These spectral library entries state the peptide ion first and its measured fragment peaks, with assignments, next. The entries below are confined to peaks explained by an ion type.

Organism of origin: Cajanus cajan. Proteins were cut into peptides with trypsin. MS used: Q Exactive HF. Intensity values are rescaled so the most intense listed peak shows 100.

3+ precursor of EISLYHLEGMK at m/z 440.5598
m=130.086;h=30.4 [y1-NH3] m=136.076;h=69.2 [Y immonium] m=147.113;h=32.5 [y1] m=173.128;h=100.0 [internal IS-CO] m=201.123;h=21.6 [internal IS] m=215.139;h=40.7 [a2] m=223.155;h=12.5 [internal HL-CO] m=225.123;h=6.5 [b2-H2O] m=251.150;h=16.3 [internal HL] m=273.134;h=21.8 [internal YH-CO]
m=278.152;h=5.2 [y2] m=300.155;h=14.7 [internal LEG] m=301.129;h=40.6 [internal YH] m=312.154;h=5.4 [b3-H2O] m=335.174;h=24.9 [y3] m=357.683;h=47.3 [y6++] m=362.181;h=6.6 [internal HLE-H2O] m=380.193;h=5.0 [internal HLE] m=414.213;h=26.7 [internal LYH] m=437.213;h=5.7 [internal HLEG]
m=446.207;h=14.3 [y4-H2O] m=464.217;h=29.1 [y4] m=495.757;h=6.1 [y8++] m=501.245;h=5.8 [internal SLYH] m=539.271;h=6.9 [y9++] m=543.256;h=4.6 [internal YHLE] m=577.301;h=64.1 [y5] m=696.347;h=4.8 [y6-H2O] m=714.359;h=55.1 [y6] m=877.424;h=35.8 [y7]
How sure: 99%

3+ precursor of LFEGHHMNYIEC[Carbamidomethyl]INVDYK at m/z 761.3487
m=130.086;h=38.7 [y1-NH3] m=136.076;h=84.5 [Y immonium] m=147.113;h=52.5 [y1] m=233.164;h=100.0 [a2] m=261.159;h=16.1 [b2] m=310.176;h=99.9 [y2] m=329.145;h=19.4 [internal NVD] m=425.202;h=20.6 [y3] m=483.716;h=60.7 [b8++] m=524.271;h=17.8 [y4]
m=565.247;h=43.9 [b9++] m=638.317;h=62.3 [y5] m=721.336;h=41.4 [b6] m=751.397;h=34.9 [y6] m=911.428;h=42.6 [y7] m=966.426;h=37.9 [b8] m=1040.472;h=62.6 [y8] m=1129.486;h=49.0 [b9]
How sure: 99%

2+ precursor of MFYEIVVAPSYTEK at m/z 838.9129
m=130.086;h=2.7 [y1-NH3] m=136.076;h=36.8 [Y immonium] m=147.113;h=7.4 [y1] m=157.097;h=3.5 [internal PS-CO] m=185.092;h=6.6 [internal PS] m=213.160;h=3.5 [internal IV] m=243.134;h=3.8 [internal EI] m=251.121;h=48.0 [a2] m=258.145;h=3.5 [y2-H2O] m=265.118;h=11.5 [internal YT]
m=276.156;h=2.6 [y2] m=279.116;h=43.1 [b2] m=283.143;h=10.8 [internal FY-CO] m=293.113;h=34.0 [internal YE] m=311.138;h=11.4 [internal FY] m=330.145;h=3.5 [internal PSY-H2O] m=348.155;h=4.4 [internal PSY] m=377.202;h=14.3 [y3] m=406.197;h=13.3 [internal YEI] m=440.182;h=16.9 [internal FYE]
m=442.179;h=21.7 [b3] m=449.202;h=6.9 [internal PSYT] m=540.266;h=10.9 [y4] m=543.227;h=8.7 [a4] m=553.262;h=3.6 [internal FYEI] m=571.223;h=21.8 [b4] m=578.247;h=8.6 [internal PSYTE] m=627.298;h=3.7 [y5] m=684.305;h=4.4 [b5] m=706.340;h=9.9 [y6-H2O]
m=724.351;h=100.0 [y6] m=777.378;h=8.1 [y7-H2O] m=795.389;h=62.0 [y7] m=894.456;h=36.0 [y8] m=993.523;h=38.6 [y9] m=1106.603;h=20.1 [y10] m=1235.650;h=3.2 [y11]
How sure: 99%

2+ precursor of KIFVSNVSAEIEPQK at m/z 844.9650
m=147.113;h=6.1 [y1] m=226.119;h=31.5 [internal PQ] m=242.186;h=6.7 [b2] m=257.161;h=6.0 [y2-H2O] m=258.145;h=8.3 [y2-NH3] m=261.160;h=6.0 [internal IF] m=275.173;h=5.9 [y2] m=355.198;h=5.6 [y3-NH3] m=371.243;h=7.0 [b3-H2O] m=372.224;h=100.0 [y3]
m=483.257;h=18.2 [y4-H2O] m=501.268;h=17.5 [y4] m=614.353;h=7.6 [y5] m=788.466;h=7.2 [b7] m=814.431;h=5.6 [y7] m=901.465;h=21.3 [y8] m=1000.534;h=8.1 [y9] m=1075.579;h=8.7 [b10] m=1114.576;h=15.6 [y10] m=1188.669;h=6.9 [b11]
m=1201.599;h=40.9 [y11] m=1300.668;h=22.4 [y12] m=1317.703;h=9.8 [b12] m=1447.739;h=33.8 [y13]
How sure: 99%